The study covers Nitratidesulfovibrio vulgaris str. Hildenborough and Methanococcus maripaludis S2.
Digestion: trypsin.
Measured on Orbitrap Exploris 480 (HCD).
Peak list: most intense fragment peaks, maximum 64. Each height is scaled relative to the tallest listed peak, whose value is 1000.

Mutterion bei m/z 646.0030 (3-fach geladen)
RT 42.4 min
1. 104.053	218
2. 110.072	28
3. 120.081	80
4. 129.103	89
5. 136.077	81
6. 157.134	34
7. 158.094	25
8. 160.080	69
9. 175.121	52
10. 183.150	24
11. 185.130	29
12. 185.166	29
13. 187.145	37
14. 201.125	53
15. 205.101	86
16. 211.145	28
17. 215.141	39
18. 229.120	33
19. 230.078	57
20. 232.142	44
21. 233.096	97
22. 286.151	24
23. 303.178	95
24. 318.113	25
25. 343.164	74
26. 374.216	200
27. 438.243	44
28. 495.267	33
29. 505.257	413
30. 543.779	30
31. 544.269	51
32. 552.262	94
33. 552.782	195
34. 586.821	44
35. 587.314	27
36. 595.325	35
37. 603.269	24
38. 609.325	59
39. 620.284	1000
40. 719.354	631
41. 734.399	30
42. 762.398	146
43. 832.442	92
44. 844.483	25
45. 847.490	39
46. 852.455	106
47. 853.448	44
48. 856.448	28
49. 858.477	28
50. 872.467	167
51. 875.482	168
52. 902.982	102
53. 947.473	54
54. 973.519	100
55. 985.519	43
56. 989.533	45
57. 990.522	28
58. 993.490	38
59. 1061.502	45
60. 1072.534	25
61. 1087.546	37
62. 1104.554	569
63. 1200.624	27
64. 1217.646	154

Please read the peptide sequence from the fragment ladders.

Taking the precursor at m/z 646.0030 with its charge of 3+, we get a neutral mass of 1934.987 Da.

y series, C-terminal end first, starting from the mass of water plus a proton (19.018):
y1 175.121: +156.103 = R
y2 232.142: +57.021 = G
y3 303.178: +71.036 = A
y4 374.216: +71.038 = A
y5 505.257: +131.041 = M
y6 620.284: +115.027 = D
y7 719.354: +99.070 = V
y8 832.442: +113.088 = L/I
y9 947.473: +115.031 = D
y10 1061.502: +114.029 = N
Step from the final y ion to the whole peptide (MH+): 874.49 = a gap of unknown composition

b ions, from the N-terminus, starting at a proton (1.007):
b2 233.096: +232.089 = a gap, perhaps M + T
b4 552.262: +319.166 = a gap, perhaps R + Y
b6 762.398: +210.136 = a gap, perhaps L/I + P
b7 875.482: +113.084 = L/I
b8 989.533: +114.051 = N
b9 1104.554: +115.021 = D
b10 1217.646: +113.092 = L/I

These steps get as far as (232.089 Da)(319.166 Da)(210.136 Da)LNDLVDMAAGR, leaving the gaps open. Read L as L or I.

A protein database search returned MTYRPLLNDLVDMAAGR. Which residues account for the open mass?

MT accounts for the 232.089 gap (calc. 232.088).
YR accounts for the 319.166 gap (calc. 319.164).
PL accounts for the 210.136 gap (calc. 210.137).
Whole peptide: calculated 1934.971 Da, measured 1934.987.

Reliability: 0.99
Fragment annotation:
175.121	y(1)
232.142	y(2)
303.178	y(3)
374.216	y(4)
505.257	y(5)
620.284	y(6)
719.354	y(7)
832.442	y(8)
947.473	y(9)
1061.502	y(10)
852.455	y(15)^2
902.982	y(16)^2
233.096	b(2)
552.262	b(4)
762.398	b(6)
875.482	b(7)
438.243	b(7)^2
989.533	b(8)
495.267	b(8)^2
1104.554	b(9)
552.782	b(9)^2
1217.646	b(10)
609.325	b(10)^2
158.094	y(1)-17
286.151	y(3)-17
543.779	b(9)-18^2
544.269	b(9)-17^2
1200.624	b(10)-17
205.101	a(2)
847.490	a(7)
183.150	int. PL-28
201.125	int. DL-28
211.145	int. PL
229.120	int. DL
230.078	int. ND
318.113	int. DMA
343.164	int. LND
104.053	immonium M
136.077	immonium Y